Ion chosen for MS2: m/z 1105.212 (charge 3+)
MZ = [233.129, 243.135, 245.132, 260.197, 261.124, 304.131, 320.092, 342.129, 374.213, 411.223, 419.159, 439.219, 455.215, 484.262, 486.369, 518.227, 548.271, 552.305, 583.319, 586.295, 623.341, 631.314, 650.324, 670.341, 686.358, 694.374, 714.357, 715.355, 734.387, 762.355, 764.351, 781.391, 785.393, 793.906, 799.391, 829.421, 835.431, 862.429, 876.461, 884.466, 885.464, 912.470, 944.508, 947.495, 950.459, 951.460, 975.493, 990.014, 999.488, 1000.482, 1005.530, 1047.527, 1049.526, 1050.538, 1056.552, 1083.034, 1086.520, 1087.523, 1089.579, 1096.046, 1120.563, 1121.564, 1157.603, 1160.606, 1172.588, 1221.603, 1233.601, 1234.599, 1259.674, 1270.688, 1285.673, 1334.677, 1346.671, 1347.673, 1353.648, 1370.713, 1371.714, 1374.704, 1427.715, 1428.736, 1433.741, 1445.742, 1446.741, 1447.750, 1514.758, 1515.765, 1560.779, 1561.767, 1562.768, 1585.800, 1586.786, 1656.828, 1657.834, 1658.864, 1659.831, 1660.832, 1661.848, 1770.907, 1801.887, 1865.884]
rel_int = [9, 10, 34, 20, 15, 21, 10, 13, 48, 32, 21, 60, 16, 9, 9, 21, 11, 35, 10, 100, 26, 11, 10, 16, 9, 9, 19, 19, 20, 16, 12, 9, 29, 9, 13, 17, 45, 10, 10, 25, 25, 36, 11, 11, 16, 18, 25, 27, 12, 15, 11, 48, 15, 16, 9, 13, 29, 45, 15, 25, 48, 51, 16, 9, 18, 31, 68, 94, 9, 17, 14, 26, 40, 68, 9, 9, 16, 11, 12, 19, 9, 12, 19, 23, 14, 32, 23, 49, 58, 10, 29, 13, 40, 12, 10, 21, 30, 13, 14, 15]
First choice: IESKPDEIPYLFEGDM[Oxidation]VLTDEQM[Oxidation]DLIIK, probability 99%
Matched intensity: 21%
Taxon: Caenorhabditis elegans
Neutral mass: 3312.614 Da
Matched peaks: 243.14 -> b2, 260.20 -> y2, 486.37 -> y4, 670.34 -> b6, 781.39 -> b13++, 799.39 -> b7, 912.47 -> b8, 1005.53 -> y8, 1056.55 -> y9-CH4SO, 1120.56 -> y9, 1121.56 -> y9 isotope, 1157.60 -> y10-CH4SO, 1172.59 -> b10, 1221.60 -> y10, 1270.69 -> y11-CH4SO, 1285.67 -> b11, 1334.68 -> y11, 1433.74 -> y12, 1561.77 -> b13, 1562.77 -> y13-H2O

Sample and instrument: Organisms in this study: Caenorhabditis elegans and Homo sapiens. The peptides come from proteins digested with trypsin. MS2 spectra: HCD, acquired on Q Exactive HF.